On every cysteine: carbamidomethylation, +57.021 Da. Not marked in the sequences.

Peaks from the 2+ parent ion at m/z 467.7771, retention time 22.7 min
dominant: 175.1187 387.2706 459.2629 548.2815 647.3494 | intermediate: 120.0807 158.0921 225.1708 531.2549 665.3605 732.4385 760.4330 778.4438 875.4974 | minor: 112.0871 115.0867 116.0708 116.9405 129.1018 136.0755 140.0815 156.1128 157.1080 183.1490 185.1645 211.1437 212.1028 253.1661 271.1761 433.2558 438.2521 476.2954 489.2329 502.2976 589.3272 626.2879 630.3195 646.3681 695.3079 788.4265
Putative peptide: RLYDVLR
Reliability: high
Competing matches: -
Modified residues: none | Precursor error: +0.1 ppm | Bond coverage: 6 of 6 | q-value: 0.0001 | Source protein: Complement factor D (CFD, P00746) | Position in protein: 93-99 | Species: Homo sapiens | Neutral mass: 933.540 Da
Fragment ions:
- y1, 175.1187
- y3, 387.2706
- y4, 502.2976
- y5, 665.3605
- y6, 778.4438
- b3, 433.2558
- b4, 548.2815
- b5, 647.3494
- b6, 760.4330
- y1-H2O, 157.1080
- y1-NH3, 158.0921
- y2-NH3, 271.1761
- b2-NH3, 253.1661
- b4-NH3, 531.2549
- b5-NH3, 630.3195
- a6, 732.4385
- precursor-NH3(2+), 459.2629
- imm R-NH3, 112.0871
- imm Y, 136.0755

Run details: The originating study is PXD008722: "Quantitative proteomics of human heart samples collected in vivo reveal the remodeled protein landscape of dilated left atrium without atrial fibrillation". The sample under study is from Homo sapiens. Sample details: material: right atrium biopsy; clinical group: mitral valve regurgitation; fraction: 8. Cleaved with trypsin. Instrument: Q Exactive; fragmentation: HCD.